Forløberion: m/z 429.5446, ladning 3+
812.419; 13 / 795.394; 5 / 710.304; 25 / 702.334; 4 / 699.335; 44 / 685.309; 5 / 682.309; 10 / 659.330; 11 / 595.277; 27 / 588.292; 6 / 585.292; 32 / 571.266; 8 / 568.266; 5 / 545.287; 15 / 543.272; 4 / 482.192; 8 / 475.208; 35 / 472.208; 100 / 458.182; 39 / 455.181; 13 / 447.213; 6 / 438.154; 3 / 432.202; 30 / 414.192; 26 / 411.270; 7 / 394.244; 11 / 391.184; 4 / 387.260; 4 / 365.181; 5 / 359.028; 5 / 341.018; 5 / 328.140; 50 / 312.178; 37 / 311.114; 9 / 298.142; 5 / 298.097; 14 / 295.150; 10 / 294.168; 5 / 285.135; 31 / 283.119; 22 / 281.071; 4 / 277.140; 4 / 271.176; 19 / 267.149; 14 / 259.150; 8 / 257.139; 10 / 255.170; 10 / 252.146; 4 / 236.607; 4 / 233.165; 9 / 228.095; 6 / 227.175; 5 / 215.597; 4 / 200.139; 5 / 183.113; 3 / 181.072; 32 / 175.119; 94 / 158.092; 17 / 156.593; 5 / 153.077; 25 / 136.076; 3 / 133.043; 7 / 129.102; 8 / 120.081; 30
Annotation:
120.08,immonium F
133.04,immonium C(cam)
153.08,a1
156.59,y2^2
158.09,y1-17
175.12,y1
181.07,b1
228.10,y3-17^2
236.61,y3^2
294.17,y2-18
295.15,y2-17
298.10,int(C(cam)H)
312.18,y2
328.14,b2
447.21,a3
455.18,y3-17
472.21,y3
475.21,b3
568.27,y4-17
585.29,y4
588.29,b4
682.31,y5-17
685.31,b5-17
699.34,y5
702.33,b5
795.39,y6-17
812.42,y6
Proposed sequence: (carb)-HFFINIC(cam)HR [0.99]
PTMs: carbamylation on the N-terminus and carbamidomethylation on C7
Formula: C58H83N19O13S
Bonds covered: 8 of 8
Organism: Homo sapiens
Neutral mass: 1285.612 Da

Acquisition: organism=Homo sapiens. Sample details: clinical group: histologically normal; time: adult; material: natural killer cells; extract: basic reversed-phase peptide fractionation; method: basic reversed-phase fractionation, LTQ Orbitrap Elite; fraction: 13. Digestion was done with trypsin. Fragment ions were generated by HCD.